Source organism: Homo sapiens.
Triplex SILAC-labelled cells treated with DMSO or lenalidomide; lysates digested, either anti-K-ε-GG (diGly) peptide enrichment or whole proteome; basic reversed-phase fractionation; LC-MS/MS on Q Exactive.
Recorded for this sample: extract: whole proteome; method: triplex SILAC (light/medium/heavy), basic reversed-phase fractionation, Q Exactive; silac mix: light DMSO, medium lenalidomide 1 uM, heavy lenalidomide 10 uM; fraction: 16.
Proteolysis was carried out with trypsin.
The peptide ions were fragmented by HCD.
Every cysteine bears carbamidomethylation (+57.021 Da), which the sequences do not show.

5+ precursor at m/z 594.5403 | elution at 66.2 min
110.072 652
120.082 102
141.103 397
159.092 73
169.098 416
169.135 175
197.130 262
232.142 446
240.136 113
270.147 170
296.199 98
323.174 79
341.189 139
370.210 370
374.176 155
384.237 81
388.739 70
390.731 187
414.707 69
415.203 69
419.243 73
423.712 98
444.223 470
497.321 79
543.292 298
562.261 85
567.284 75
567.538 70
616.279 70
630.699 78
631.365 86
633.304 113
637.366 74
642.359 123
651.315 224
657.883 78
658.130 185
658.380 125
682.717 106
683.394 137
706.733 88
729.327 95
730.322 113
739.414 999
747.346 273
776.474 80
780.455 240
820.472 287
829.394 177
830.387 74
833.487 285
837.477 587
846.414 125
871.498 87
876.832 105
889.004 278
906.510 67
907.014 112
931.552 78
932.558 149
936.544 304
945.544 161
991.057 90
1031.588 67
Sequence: APATPASATLGRPPRIPEPVHLPVVPDGR (90%)
Elemental formula: C133H218N40O37; Monoisotopic mass: 2967.6407 Da; Precursor error: +8.2 ppm; Share of listed intensity explained: 40%; Bond coverage: 8 of 28
Peak assignments:
- y(2), 232.142
- y(4), 444.223
- y(5), 543.292
- y(6), 642.359
- y(7), 739.414
- y(7)^2, 370.210
- y(25)^3, 876.832
- b(2), 169.098
- b(3), 240.136
- b(4)-H2O, 323.174
- a(2), 141.103
- internal-PAT, 270.147
- internal-PVV, 296.199
- immonium H, 110.072